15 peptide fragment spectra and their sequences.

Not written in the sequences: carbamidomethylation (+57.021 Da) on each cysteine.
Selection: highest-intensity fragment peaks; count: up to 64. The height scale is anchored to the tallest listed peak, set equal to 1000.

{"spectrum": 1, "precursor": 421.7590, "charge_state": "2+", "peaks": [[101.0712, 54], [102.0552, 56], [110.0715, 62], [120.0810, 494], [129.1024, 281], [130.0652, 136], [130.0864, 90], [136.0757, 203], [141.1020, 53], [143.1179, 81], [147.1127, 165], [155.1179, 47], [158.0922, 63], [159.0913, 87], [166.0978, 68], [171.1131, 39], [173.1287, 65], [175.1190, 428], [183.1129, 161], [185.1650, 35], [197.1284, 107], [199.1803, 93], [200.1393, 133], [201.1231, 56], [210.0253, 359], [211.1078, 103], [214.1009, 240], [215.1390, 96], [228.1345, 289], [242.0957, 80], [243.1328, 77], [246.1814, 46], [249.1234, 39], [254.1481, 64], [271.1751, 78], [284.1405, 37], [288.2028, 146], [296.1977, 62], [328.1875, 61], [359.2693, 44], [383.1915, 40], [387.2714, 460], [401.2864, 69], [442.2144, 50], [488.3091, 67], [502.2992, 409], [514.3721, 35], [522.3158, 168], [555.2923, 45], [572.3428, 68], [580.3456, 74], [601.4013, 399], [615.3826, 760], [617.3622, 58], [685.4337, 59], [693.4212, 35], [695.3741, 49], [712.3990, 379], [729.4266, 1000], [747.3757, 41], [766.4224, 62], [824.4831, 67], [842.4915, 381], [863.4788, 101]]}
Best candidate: INLDVIR
Posterior probability: 99%
Could also be: none found
Mods: none
Bond coverage: 6 of 6
Precursor neutral mass: 841.503 Da
Ions assigned: 729.4266: y6; 615.3826: y5; 387.2714: y3; 175.1190: y1; 502.2992: y4; 712.3990: y6-NH3; 228.1345: b2; 288.2028: y2; 200.1393: a2; 211.1078: b2-NH3; 271.1751: y2-NH3; 158.0922: y1-NH3; 328.1875: internal LDV

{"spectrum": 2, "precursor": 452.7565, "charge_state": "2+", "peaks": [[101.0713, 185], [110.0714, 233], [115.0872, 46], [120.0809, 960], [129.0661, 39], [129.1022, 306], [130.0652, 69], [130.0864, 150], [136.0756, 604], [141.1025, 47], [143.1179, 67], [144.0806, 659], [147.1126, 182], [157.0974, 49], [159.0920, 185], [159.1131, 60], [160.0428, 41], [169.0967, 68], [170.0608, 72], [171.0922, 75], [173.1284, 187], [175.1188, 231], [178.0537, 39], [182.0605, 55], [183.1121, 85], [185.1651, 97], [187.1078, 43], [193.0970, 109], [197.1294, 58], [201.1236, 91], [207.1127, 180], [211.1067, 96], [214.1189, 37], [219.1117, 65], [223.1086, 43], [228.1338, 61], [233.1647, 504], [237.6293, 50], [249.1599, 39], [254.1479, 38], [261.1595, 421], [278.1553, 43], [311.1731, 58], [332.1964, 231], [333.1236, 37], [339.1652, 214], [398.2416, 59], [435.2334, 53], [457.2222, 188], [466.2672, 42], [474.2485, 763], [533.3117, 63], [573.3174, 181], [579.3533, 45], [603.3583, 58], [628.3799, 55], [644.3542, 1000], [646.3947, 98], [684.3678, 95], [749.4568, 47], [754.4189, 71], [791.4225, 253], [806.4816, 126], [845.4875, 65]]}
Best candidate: LFAVPAMR
Posterior probability: 98%
Could also be: none found
Mods: none
Bond coverage: 5 of 7
Precursor neutral mass: 903.498 Da
Ions assigned: 644.3542: y6; 120.0809: imm(F); 474.2485: y4; 233.1647: a2; 261.1595: b2; 791.4225: y7; 175.1188: y1; 332.1964: b3; 457.2222: y4-NH3; 573.3174: y5; 169.0967: internal PA; 219.1117: internal FA; 197.1294: internal VP; 237.6293: y4^2+; 141.1025: internal PA-CO

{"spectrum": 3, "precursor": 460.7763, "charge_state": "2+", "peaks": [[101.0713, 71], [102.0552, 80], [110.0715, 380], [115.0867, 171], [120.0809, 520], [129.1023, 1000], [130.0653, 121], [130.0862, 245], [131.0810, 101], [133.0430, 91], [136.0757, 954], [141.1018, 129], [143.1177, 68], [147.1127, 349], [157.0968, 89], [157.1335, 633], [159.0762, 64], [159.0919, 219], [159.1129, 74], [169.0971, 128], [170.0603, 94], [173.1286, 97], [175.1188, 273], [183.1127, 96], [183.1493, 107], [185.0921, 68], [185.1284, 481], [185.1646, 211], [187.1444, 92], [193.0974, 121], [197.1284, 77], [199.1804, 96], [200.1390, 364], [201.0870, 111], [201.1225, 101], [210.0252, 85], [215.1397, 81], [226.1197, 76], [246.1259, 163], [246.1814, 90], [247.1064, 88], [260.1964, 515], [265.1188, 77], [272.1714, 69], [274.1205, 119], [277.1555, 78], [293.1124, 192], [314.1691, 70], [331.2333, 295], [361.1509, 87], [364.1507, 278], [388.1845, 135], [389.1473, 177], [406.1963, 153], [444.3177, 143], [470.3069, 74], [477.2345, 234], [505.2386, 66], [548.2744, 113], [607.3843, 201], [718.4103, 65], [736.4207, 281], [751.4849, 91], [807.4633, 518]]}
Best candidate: IAEYLAKL
Posterior probability: 90%
Could also be: LAEIFSLK (10%)
Another sequence also explains some of the peaks.
Mods: none
Bond coverage: 6 of 7
Precursor neutral mass: 919.538 Da
Ions assigned under the best match: 136.0757: imm(Y); 157.1335: a2; 807.4633: y7; 260.1964: y2; 185.1284: b2; 331.2333: y3; 736.4207: y6; 364.1507: internal AEY; 477.2345: b4; 607.3843: y5; 406.1963: internal EYL; 444.3177: y4; 388.1845: internal EYL-H2O; 102.0552: imm(E); 314.1691: b3; 718.4103: y6-H2O

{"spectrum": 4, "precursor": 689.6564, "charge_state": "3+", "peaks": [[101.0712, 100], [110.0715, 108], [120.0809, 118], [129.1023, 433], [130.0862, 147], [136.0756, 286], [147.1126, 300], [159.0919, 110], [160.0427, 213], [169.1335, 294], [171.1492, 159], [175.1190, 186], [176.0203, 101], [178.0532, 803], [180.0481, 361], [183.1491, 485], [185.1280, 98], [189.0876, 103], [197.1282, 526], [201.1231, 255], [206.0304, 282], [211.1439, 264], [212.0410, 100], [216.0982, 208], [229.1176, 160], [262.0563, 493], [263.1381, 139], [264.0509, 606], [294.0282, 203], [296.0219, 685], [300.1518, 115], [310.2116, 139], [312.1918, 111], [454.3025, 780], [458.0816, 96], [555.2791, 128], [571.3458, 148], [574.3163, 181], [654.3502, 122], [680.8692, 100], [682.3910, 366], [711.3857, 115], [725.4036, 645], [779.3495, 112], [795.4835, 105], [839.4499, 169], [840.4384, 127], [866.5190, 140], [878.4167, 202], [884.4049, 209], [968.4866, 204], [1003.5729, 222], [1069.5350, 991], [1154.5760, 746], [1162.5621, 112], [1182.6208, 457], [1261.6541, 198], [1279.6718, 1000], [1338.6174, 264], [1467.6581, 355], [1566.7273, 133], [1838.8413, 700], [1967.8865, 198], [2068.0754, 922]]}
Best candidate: VEASNVEGATFDRVCQER
Posterior probability: 90%
Could also be: none found
Mods: only the fixed ones
Bond coverage: 7 of 17
Precursor neutral mass: 2065.947 Da
Ions assigned: 1838.8413: y16; 1467.6581: y12; 1338.6174: y11; 201.1231: a2; 884.4049: y15^2+; 1967.8865: y17; 175.1190: y1; 229.1176: b2; 1566.7273: y13; 120.0809: imm(F); 300.1518: b3; 101.0712: imm(Q)

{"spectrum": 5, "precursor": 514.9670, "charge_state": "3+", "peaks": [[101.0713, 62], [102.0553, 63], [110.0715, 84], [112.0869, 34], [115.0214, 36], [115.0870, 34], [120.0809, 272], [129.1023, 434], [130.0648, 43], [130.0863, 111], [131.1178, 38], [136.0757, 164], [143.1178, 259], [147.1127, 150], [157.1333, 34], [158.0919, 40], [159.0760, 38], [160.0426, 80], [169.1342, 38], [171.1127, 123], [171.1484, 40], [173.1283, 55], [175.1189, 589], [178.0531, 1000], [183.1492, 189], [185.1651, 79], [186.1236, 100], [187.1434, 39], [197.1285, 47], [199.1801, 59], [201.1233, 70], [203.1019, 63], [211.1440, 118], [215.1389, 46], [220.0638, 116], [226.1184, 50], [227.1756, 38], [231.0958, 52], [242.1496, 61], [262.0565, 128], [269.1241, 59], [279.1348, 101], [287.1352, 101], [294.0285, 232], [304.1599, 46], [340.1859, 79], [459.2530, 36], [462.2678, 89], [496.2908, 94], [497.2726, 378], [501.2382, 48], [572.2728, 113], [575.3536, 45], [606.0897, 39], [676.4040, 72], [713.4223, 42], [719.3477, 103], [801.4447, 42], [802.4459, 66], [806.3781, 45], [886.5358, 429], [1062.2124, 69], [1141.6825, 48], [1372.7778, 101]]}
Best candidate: AVTEAGKPITLTVSR
Posterior probability: 90%
Could also be: none found
Mods: none
Bond coverage: 6 of 14
Precursor neutral mass: 1541.879 Da
Ions assigned: 175.1189: y1; 886.5358: y8; 143.1178: a2; 171.1127: b2; 1372.7778: y13; 462.2678: y4; 676.4040: y6; 102.0553: imm(E); 575.3536: y5; 158.0919: y1-NH3; 112.0869: imm(R-NH3)

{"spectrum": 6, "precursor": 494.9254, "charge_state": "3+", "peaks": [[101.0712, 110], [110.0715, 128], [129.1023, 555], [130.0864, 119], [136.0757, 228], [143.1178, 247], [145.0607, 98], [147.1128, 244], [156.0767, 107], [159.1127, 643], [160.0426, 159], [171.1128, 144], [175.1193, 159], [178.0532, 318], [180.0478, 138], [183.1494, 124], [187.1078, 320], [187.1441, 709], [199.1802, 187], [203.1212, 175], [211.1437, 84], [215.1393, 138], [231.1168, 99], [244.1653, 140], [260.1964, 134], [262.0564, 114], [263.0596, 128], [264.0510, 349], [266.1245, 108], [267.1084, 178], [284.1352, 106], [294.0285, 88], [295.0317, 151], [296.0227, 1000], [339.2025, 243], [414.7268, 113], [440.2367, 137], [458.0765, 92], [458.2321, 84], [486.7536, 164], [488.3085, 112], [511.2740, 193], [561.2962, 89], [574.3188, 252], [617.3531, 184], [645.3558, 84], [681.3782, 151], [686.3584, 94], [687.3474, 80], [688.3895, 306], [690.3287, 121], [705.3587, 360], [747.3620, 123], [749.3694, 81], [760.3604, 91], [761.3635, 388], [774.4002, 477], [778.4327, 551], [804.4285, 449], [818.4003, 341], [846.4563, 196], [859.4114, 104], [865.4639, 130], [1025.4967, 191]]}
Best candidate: KVMVCSPGLAHQR
Posterior probability: 90%
Could also be: none found
Mods: only the fixed ones
Bond coverage: 8 of 12
Precursor neutral mass: 1481.754 Da
Ions assigned: 778.4327: y7; 511.2740: y4; 1025.4967: y9; 486.7536: b9^2+; 175.1193: y1; 681.3782: y6; 440.2367: y3; 865.4639: y8; 110.0715: imm(H); 101.0712: imm(Q); 859.4114: b8; 211.1437: b2-NH3

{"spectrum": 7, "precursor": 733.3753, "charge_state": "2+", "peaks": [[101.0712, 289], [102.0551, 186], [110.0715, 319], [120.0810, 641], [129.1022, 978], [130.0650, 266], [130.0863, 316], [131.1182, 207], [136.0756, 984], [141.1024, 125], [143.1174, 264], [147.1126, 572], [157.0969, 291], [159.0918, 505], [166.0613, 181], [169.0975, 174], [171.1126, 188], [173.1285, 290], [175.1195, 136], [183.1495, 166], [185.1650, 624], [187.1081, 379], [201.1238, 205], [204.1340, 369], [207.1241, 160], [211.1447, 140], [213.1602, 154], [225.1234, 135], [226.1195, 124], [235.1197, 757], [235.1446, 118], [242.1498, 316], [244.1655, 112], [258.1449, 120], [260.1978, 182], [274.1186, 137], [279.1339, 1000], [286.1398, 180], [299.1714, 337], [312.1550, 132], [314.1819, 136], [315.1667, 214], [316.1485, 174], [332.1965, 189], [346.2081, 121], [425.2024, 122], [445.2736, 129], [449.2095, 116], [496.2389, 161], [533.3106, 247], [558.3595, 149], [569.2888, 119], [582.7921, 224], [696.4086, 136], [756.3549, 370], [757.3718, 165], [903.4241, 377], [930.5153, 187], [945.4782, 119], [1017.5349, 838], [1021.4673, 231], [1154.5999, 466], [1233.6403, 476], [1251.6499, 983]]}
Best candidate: DVPHSWADLLQGK
Posterior probability: 99%
Could also be: none found
Mods: none
Bond coverage: 9 of 12
Precursor neutral mass: 1464.736 Da
Ions assigned: 1251.6499: y11; 129.1022: y1-H2O; 1017.5349: y9; 147.1126: y1; 159.0918: imm(W); 1233.6403: y11-H2O; 1154.5999: y10; 187.1081: a2; 204.1340: y2; 299.1714: internal LQG; 110.0715: imm(H); 130.0863: y1-NH3; 101.0712: imm(Q); 1021.4673: b9; 315.1667: y3-NH3; 332.1965: y3; 930.5153: y8; 558.3595: y5; 314.1819: y3-H2O; 312.1550: b3; 445.2736: y4; 569.2888: y10-NH3^2+; 449.2095: b4

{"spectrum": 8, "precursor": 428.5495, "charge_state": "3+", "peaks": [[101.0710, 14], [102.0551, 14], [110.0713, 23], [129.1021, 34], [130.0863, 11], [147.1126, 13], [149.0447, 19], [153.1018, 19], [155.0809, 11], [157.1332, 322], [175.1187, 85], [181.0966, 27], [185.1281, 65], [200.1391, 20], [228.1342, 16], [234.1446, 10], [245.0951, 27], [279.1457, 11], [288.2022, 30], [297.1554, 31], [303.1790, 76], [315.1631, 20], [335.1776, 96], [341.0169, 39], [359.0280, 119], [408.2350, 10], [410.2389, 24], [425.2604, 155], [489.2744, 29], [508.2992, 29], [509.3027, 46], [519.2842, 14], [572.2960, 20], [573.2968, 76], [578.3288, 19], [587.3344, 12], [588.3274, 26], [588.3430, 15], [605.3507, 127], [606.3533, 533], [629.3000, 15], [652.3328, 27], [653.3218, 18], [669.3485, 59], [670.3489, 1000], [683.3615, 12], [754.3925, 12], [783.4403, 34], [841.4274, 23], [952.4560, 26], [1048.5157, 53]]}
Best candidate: EALESAGHTNVR
Posterior probability: 90%
Could also be: none found
Mods: none
Bond coverage: 5 of 11
Precursor neutral mass: 1282.627 Da
Ions assigned: 175.1187: y1; 489.2744: y4; 952.4560: y9-H2O; 110.0713: imm(H); 841.4274: y8; 102.0551: a1; 754.3925: y7; 683.3615: y6

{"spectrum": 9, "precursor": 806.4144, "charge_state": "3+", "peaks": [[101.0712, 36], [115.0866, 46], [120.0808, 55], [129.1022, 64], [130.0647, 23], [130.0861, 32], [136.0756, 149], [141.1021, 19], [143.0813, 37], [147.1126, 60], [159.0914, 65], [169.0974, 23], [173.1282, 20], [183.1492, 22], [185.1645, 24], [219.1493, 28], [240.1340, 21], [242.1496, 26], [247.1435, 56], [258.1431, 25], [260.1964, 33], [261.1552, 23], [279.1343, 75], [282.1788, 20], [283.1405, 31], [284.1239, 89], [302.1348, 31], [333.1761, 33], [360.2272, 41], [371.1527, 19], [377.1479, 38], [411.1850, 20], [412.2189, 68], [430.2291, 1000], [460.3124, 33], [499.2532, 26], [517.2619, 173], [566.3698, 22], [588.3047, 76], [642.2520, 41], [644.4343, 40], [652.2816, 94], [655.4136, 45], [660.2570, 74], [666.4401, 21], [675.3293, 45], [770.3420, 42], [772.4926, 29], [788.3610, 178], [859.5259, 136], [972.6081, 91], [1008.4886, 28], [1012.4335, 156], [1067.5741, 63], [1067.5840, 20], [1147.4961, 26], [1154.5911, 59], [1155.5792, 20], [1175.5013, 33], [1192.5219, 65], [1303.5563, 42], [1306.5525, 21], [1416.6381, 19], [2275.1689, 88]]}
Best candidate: AAPSERPQDSDYQLSQALSLLK
Posterior probability: 90%
Could also be: none found
Mods: none
Bond coverage: 9 of 21
Precursor neutral mass: 2416.221 Da
Ions assigned: 136.0756: imm(Y); 859.5259: y8; 972.6081: y9; 2275.1689: y20; 129.1022: y1-H2O; 147.1126: y1; 115.0866: a2; 644.4343: y6; 143.0813: b2; 101.0712: imm(Q); 460.3124: y4; 260.1964: y2; 130.0861: y1-NH3; 772.4926: y7; 240.1340: b3

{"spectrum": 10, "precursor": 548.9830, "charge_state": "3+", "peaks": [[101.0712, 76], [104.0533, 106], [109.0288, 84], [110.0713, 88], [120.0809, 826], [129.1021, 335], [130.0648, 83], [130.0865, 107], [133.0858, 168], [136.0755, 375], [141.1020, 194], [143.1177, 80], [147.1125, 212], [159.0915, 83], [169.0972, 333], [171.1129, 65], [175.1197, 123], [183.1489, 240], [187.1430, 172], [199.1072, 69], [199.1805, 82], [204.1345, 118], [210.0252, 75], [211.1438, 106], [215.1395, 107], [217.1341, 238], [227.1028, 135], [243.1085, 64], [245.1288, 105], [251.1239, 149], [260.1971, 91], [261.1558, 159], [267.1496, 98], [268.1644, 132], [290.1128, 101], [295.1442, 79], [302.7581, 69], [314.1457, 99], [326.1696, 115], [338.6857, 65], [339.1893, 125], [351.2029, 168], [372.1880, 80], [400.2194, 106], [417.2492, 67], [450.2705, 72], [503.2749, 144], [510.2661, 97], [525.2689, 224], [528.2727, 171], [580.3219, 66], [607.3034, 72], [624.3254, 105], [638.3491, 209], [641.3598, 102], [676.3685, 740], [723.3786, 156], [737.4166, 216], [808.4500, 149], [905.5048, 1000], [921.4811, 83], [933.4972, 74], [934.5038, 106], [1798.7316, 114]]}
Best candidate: TLANQIVPAVLGSSFK
Posterior probability: 99%
Could also be: none found
Mods: none
Bond coverage: 10 of 15
Precursor neutral mass: 1643.927 Da
Ions assigned: 905.5048: y9; 120.0809: imm(F); 129.1021: y1-H2O; 525.2689: y5; 737.4166: y7; 147.1125: y1; 638.3491: y6; 187.1430: a2; 528.2727: b5; 808.4500: y8; 268.1644: b3-H2O; 130.0865: y1-NH3; 215.1395: b2; 400.2194: b4; 624.3254: b6-NH3; 641.3598: b6; 314.1457: internal ANQ; 510.2661: b5-H2O; 101.0712: imm(Q)

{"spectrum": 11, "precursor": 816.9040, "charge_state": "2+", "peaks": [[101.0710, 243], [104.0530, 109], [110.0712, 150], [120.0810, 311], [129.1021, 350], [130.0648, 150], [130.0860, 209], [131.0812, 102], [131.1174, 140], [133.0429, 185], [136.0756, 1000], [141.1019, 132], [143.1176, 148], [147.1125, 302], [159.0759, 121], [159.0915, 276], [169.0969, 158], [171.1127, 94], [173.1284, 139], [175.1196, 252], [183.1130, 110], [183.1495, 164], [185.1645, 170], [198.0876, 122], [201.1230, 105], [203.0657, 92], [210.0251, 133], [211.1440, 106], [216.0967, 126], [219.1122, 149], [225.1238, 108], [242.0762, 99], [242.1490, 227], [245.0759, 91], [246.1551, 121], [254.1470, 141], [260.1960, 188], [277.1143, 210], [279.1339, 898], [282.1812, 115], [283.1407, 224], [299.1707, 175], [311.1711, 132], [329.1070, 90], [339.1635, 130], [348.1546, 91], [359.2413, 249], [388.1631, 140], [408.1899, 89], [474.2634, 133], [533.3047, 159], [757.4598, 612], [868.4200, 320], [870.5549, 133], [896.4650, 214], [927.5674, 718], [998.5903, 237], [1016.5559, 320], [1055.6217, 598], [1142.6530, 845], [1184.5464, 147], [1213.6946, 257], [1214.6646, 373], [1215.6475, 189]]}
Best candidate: DSGCASGAGLGLLDIAR
Posterior probability: 99%
Could also be: none found
Mods: only the fixed ones
Bond coverage: 12 of 16
Precursor neutral mass: 1631.793 Da
Ions assigned: 1142.6530: y12; 927.5674: y9; 757.4598: y7; 1055.6217: y11; 1213.6946: y13; 175.1196: y1; 359.2413: y3; 998.5903: y10; 242.1490: internal AGL; 133.0429: imm(C(cam)); 299.1707: internal GAGL; 474.2634: y4; 870.5549: y8; 216.0967: internal ASG; 198.0876: internal ASG-H2O; 246.1551: y2; 242.0762: b3-H2O; 203.0657: b2

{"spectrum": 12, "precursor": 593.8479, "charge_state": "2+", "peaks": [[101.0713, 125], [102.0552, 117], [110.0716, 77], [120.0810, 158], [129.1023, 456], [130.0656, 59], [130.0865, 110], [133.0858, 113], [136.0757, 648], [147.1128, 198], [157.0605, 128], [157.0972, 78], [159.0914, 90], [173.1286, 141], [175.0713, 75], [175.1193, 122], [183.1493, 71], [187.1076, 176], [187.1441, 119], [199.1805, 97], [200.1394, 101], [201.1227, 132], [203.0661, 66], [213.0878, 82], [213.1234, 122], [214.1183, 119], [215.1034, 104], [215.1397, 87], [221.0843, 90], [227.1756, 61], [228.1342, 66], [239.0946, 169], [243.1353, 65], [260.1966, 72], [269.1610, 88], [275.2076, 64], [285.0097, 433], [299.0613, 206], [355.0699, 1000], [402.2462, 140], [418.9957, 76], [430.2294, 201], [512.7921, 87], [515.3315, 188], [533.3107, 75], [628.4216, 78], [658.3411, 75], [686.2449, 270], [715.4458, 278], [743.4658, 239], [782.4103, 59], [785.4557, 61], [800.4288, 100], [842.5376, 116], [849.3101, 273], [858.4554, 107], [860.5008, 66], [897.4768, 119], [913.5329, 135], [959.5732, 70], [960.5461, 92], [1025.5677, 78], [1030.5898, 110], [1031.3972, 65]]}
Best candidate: GVGMVAALELVK
Posterior probability: 90%
Could also be: none found
Mods: none
Bond coverage: 5 of 11
Precursor neutral mass: 1185.681 Da
Ions assigned: 129.1023: a2; 743.4658: y7; 147.1128: y1; 214.1183: b3; 102.0552: imm(E); 842.5376: y8; 130.0865: y1-NH3; 1030.5898: y10; 157.0972: b2

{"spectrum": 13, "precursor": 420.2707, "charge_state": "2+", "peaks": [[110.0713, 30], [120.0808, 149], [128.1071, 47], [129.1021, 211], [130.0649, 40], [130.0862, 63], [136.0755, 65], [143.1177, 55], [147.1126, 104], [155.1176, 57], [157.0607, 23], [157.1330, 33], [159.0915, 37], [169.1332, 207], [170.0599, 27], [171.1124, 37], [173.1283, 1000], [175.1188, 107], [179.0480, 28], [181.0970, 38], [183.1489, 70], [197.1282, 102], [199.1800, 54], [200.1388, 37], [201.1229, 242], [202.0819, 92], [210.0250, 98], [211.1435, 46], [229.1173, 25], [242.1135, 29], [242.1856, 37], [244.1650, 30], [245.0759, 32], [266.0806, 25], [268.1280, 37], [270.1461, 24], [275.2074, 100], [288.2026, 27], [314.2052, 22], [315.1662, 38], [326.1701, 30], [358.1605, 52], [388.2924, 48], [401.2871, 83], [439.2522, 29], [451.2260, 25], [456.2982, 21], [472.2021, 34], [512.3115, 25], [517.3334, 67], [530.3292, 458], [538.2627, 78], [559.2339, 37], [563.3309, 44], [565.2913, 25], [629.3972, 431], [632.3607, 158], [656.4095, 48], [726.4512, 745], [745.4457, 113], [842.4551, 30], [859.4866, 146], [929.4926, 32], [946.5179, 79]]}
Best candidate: LPVELLR
Posterior probability: 95%
Could also be: IPVEIIR (5%)
These differ only by I and L, which have the same mass.
Mods: none
Bond coverage: 6 of 6
Precursor neutral mass: 838.527 Da
Ions assigned under the best match: 726.4512: y6; 530.3292: y4; 629.3972: y5; 175.1188: y1; 401.2871: y3; 183.1489: a2; 211.1435: b2; 326.1701: internal PVE; 439.2522: b4; 288.2026: y2

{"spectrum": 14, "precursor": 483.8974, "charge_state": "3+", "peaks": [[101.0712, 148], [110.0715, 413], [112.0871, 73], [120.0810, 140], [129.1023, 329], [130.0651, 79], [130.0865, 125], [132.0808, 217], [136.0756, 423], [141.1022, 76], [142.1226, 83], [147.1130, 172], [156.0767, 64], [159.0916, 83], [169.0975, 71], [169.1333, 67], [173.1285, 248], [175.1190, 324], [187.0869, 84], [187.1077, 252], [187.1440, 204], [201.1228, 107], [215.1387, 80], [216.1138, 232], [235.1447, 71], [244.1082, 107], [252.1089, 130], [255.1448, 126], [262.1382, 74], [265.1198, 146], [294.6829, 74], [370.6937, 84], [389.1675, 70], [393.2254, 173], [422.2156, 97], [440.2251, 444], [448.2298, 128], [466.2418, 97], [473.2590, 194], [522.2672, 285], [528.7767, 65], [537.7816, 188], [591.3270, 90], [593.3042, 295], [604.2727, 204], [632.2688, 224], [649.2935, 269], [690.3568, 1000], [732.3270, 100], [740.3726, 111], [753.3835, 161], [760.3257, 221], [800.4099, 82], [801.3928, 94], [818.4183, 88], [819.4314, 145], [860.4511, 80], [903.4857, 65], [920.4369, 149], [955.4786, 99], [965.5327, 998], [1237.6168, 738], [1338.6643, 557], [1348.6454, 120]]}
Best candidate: GWNHHQPAEAFR
Posterior probability: 99%
Could also be: none found
Mods: none
Bond coverage: 8 of 11
Precursor neutral mass: 1448.670 Da
Ions assigned: 690.3568: y6; 110.0715: imm(H); 175.1190: y1; 593.3042: y5; 522.2672: y4; 216.1138: a2; 632.2688: b5; 760.3257: b6; 604.2727: a5; 393.2254: y3; 101.0712: imm(Q); 120.0810: imm(F); 244.1082: b2; 955.4786: y8; 801.3928: y7-NH3; 818.4183: y7; 159.0916: imm(W); 800.4099: y7-H2O; 112.0871: imm(R-NH3); 389.1675: internal NHH

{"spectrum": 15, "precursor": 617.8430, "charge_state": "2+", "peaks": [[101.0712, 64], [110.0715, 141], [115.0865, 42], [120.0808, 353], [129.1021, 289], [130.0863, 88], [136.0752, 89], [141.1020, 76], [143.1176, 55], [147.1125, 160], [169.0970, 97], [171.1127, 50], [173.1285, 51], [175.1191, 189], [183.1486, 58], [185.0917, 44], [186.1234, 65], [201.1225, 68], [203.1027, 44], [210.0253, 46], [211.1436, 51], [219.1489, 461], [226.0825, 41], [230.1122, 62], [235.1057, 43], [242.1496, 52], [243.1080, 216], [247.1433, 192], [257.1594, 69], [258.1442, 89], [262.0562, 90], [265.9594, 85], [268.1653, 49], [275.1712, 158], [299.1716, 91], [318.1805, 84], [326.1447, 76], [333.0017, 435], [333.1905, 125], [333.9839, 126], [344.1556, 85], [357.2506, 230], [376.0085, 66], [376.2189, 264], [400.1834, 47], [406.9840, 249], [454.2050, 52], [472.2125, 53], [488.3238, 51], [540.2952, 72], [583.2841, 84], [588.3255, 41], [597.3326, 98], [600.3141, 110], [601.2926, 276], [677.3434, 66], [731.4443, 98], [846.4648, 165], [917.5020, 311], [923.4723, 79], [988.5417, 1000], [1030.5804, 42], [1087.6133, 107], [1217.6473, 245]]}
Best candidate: FVAADDKTVLR
Posterior probability: 99%
Could also be: none found
Mods: none
Bond coverage: 7 of 10
Precursor neutral mass: 1233.671 Da
Ions assigned: 988.5417: y9; 219.1489: a2; 120.0808: imm(F); 917.5020: y8; 247.1433: b2; 175.1191: y1; 846.4648: y7; 1087.6133: y10; 731.4443: y6; 318.1805: b3; 242.1496: internal VAA; 488.3238: y4

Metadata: Enzymatic digestion was performed using trypsin. Fragments with a clear isotope pattern were recalculated as singly charged ions.